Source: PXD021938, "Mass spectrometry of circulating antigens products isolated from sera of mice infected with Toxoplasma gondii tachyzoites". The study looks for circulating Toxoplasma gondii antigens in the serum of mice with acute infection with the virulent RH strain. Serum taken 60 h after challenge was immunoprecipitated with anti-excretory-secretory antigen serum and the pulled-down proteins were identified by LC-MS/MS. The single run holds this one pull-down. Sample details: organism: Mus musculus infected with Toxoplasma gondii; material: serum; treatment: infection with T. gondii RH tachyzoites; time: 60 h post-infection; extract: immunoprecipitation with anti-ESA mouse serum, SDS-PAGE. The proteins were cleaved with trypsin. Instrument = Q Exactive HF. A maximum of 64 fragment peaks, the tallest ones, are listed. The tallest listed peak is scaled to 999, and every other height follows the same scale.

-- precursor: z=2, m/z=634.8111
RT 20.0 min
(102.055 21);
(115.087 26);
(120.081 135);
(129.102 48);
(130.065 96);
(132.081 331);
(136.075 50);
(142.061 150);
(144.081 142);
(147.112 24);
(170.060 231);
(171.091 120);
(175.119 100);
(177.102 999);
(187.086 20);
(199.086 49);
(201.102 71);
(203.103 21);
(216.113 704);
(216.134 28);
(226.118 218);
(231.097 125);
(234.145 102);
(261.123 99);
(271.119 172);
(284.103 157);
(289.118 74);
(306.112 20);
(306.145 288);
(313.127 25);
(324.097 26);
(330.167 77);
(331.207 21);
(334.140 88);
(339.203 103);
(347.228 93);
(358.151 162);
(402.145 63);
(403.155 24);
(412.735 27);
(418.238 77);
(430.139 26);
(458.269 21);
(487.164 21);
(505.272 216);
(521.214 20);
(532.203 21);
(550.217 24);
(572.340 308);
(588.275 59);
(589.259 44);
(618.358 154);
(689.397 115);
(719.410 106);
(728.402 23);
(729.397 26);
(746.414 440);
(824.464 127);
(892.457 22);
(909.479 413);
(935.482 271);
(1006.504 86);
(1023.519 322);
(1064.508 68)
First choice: (+57.02)-FESEFPQISK, likely, 70%
Neutral mass: 1267.608 Da
Labelled peaks:
102.055,Imm-E
120.081,Imm-F
129.102,y1-H2O
147.112,y1
177.102,a1
216.134,y2-H2O
234.145,y2
306.145,a2
334.140,b2
339.203,internal-PQI
347.228,y3
532.203,b4-H2O
550.217,b4
572.340,y5
719.410,y6
935.482,y8